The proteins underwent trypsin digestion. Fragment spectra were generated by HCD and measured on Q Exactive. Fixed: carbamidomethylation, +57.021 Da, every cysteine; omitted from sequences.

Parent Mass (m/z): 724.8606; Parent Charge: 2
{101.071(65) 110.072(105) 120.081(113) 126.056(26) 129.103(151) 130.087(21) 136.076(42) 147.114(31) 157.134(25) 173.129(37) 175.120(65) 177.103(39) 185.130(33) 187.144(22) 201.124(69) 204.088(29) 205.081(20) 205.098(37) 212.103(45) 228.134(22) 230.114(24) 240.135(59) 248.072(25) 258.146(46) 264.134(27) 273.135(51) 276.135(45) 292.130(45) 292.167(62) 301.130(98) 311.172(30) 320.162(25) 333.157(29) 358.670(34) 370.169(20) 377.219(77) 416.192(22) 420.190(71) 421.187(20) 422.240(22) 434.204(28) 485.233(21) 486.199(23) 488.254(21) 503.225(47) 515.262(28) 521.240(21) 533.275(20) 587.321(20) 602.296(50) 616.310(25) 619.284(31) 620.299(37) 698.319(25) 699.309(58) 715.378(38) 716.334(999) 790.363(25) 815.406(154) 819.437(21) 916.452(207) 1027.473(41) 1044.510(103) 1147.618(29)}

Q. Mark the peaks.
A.
* 175.120 = y1 +R
* 619.284 = y5
* 716.334 = y6 +P
* 358.670 = y6²⁺
* 815.406 = y7 +V
* 916.452 = y8 +T
* 1044.510 = y9 +Q
* 201.124 = b2 +IS
* 258.146 = b3 +G
* 533.275 = b5 +FQ
* 698.319 = y6-H2O
* 699.309 = y6-NH3
* 240.135 = b3-H2O
* 515.262 = b5-H2O
* 616.310 = b6-H2O
* 715.378 = b7-H2O
* 173.129 = a2
* 177.103 = internal-GF-CO
* 205.098 = internal-GF
* 212.103 = internal-QT-H2O
* 230.114 = internal-QT
* 276.135 = internal-FQ
* 292.130 = internal-SGF
* 333.157 = internal-GFQ
* 420.190 = internal-SGFQ
* 434.204 = internal-GFQT
* 101.071 = immonium Q
* 120.081 = immonium F

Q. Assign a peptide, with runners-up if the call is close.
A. ISGFQTVPSNNER 99%

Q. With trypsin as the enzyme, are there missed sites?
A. Zero.

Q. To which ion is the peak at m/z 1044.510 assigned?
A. m/z 1044.510 corresponds to y9, i.e. the last 9 residues (QTVPSNNER), charge 1+.

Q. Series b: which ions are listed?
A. b2, b3 and b5.

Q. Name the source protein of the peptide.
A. Cysteine proteinase (AXX17_At2g30560, A0A178VUF9, Arabidopsis thaliana), residues 236 to 248 (other genes whose proteins hold it: 2).